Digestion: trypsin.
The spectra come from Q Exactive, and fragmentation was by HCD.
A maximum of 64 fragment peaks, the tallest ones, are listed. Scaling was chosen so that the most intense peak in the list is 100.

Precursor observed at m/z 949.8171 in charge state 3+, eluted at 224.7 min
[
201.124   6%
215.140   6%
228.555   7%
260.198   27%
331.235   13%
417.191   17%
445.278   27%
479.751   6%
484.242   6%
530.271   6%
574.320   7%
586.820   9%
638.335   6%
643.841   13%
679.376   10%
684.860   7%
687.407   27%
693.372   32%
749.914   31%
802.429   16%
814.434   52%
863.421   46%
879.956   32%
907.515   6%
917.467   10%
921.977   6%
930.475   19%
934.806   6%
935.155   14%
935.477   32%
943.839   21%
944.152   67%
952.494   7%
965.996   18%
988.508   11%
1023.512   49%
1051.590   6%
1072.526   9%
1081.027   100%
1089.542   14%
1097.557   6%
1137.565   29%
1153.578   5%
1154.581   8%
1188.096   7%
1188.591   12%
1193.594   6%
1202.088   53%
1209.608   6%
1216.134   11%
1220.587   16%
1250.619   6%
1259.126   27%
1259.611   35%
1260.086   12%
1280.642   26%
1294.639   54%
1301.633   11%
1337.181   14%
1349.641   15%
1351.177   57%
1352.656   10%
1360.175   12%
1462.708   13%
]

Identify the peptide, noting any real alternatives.
RMETRGAGVTLNVLEMTADDLENALK (prob. 98%)

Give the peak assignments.
260.198 y2; 331.235 y3; 445.278 y4; 574.320 y5; 687.407 y6; 802.429 y7; 917.467 y8; 988.508 y9; 1089.542 y10; 1220.587 y11; 1349.641 y12; 1462.708 y13; 1216.134 y23++; 1280.642 y24++; 417.191 b3; 479.751 b9++; 530.271 b10++; 586.820 b11++; 643.841 b12++; 693.372 b13++; 749.914 b14++; 814.434 b15++; 879.956 b16++; 930.475 b17++; 965.996 b18++; 1023.512 b19++; 1081.027 b20++; 1137.565 b21++; 1202.088 b22++; 1259.126 b23++; 1294.639 b24++; 1351.177 b25++; 1072.526 y10-NH3; 1337.181 y25-H2O++; 684.860 b13-NH3++; 921.977 b17-NH3++; 1193.594 b22-NH3++; 944.152 p-NH3+++; 201.124 internal-VT; 215.140 internal-TL

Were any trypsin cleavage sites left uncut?
Yes: after R1 and R5 (2 in all).

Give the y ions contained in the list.
y2, y3, y4, y5, y6, y7, y8, y9, y10, y11, y12, y13, y23 and y24.

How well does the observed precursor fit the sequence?
The error is +1.0 ppm, given a calculated m/z of 949.8162.